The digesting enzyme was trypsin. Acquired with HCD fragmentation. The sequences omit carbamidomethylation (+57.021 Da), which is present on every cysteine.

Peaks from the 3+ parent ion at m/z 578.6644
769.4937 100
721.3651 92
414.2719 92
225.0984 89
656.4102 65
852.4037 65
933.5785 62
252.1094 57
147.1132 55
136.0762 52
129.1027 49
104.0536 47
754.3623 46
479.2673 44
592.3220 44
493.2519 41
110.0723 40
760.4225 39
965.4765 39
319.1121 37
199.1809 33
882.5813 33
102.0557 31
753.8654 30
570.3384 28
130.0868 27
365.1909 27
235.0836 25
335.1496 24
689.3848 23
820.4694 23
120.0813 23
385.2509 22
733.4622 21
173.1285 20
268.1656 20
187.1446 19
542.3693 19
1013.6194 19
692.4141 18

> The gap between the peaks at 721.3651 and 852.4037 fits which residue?
The gap amounts to 131.0386; the matching residue is methionine (M) at residue mass 131.0405.

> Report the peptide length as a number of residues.
It has 15 residues.

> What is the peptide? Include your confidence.
- NHLQVEMILNKPGLK 99%

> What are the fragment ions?
| m/z | ion |
|---|---|
| 102.0557 | Imm-E |
| 104.0536 | Imm-M |
| 110.0723 | Imm-H |
| 129.1027 | y1-H2O |
| 130.0868 | y1-NH3 |
| 147.1132 | y1 |
| 235.0836 | b2-NH3 |
| 252.1094 | b2 |
| 268.1656 | internal PGL |
| 365.1909 | b3 |
| 385.2509 | y7++ |
| 414.2719 | y4 |
| 493.2519 | b4 |
| 542.3693 | y5 |
| 592.3220 | b5 |
| 656.4102 | y6 |
| 721.3651 | b6 |
| 769.4937 | y7 |
| 852.4037 | b7 |
| 882.5813 | y8 |
| 1013.6194 | y9 |